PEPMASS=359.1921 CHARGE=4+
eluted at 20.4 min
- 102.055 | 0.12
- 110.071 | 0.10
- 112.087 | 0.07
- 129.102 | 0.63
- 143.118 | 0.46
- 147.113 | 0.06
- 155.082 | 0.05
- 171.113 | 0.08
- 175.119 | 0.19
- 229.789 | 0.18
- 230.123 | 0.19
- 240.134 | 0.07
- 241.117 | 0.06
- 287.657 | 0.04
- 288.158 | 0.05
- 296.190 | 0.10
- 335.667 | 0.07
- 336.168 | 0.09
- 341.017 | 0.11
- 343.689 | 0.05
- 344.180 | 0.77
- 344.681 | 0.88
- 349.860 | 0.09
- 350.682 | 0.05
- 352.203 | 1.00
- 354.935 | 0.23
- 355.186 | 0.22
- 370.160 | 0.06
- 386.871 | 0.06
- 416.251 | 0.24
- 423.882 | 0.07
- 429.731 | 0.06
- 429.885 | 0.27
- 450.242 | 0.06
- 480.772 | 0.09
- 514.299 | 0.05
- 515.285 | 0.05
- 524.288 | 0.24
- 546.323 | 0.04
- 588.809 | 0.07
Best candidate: KEESEKPRGFAR, probability 99%
PTMs: none
Intensity explained: 40%
Taxon: Homo sapiens
Neutral mass: 1432.739 Da
Order not fixed by the main ion series: K1-E2, P7-R8, G9-A11
Annotation: 102.055: imm(E); 112.087: imm(R-NH3); 175.119: y1; 240.134: b2-H2O; 241.117: b2-NH3; 343.689: y6-NH3^2+; 349.860: y9^3+; 352.203: y6^2+; 354.935: prec-NH3^4+; 355.186: prec-NH3^4+ isotope; 370.160: b3-NH3; 416.251: y7^2+; 450.242: y4; 480.772: y8^2+; 515.285: y9-H2O^2+; 524.288: y9^2+; 588.809: y10^2+

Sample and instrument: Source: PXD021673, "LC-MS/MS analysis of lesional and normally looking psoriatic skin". The sample comes from Homo sapiens. Sample conditions: material: healthy skin; clinical group: healthy volunteer. The protease used was trypsin. Precursors were fragmented using HCD; instrument: Q Exactive.